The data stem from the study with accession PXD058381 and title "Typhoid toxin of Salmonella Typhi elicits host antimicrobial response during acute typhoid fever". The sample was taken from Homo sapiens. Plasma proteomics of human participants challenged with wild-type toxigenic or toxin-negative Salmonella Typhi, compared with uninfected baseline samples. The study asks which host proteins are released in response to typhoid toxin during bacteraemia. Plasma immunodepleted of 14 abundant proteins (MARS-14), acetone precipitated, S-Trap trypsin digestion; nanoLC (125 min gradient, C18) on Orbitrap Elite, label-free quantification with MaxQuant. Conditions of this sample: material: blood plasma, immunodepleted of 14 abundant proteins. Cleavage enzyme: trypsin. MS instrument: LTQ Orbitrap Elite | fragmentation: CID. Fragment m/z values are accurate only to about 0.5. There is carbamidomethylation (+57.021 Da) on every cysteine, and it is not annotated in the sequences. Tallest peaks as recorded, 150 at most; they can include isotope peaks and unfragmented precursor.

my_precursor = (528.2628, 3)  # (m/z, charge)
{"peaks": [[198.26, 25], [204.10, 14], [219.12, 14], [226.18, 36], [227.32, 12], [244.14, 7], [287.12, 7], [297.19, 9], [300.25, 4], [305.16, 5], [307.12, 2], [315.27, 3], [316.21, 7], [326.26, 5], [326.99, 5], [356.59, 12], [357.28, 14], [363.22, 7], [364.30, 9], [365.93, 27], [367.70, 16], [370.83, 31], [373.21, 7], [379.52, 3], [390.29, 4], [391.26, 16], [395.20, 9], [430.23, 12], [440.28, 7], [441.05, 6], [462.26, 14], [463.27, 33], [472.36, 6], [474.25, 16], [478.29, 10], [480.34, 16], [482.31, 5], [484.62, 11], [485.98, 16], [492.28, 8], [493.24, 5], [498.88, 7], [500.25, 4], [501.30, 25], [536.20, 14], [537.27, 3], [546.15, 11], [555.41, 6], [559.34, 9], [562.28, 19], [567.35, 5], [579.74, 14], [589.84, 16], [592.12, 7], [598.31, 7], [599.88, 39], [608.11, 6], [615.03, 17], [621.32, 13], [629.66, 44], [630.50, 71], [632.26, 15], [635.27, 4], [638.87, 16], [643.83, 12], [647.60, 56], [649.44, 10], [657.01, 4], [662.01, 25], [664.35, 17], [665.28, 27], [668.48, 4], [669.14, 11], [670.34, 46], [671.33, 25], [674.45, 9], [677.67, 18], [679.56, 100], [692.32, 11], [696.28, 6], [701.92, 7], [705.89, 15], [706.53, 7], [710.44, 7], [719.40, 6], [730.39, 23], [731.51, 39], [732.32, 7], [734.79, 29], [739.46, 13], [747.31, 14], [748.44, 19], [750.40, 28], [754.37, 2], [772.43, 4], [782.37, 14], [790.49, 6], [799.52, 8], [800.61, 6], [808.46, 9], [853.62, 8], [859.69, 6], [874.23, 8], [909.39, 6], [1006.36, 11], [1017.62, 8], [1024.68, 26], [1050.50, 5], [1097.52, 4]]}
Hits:
1. PQVSM(ox)FFTHTFPK: 99%
Mods: oxidation on M5
Formula: C75H107N17O19S
Intensity explained: 25%
Backbone bonds with an ion: 7 of 12
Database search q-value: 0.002
Protein match: Histidine-rich glycoprotein (HRG, P04196)
Residues: 513-525
Species: Homo sapiens
Precursor neutral mass: 1581.767 Da
Cleavage: one end was not made by the enzyme
Order not fixed by the main ion series: P1-Q2, V3-M5, T8-H9, P12-K13
Marked peaks: 391.26 [y(3)], 492.28 [y(4)], 730.39 [y(6)], 365.93 [y(6)++], 1024.68 [y(8)], 679.56 [y(11)++], 226.18 [b(2)], 559.34 [b(5)], 706.53 [b(6)], 853.62 [b(7)], 670.34 [b(11)++], 395.20 [b(4)-NH3], 198.26 [a(2)], 297.19 [a(3)], 629.66 [y(5) or y(10)++]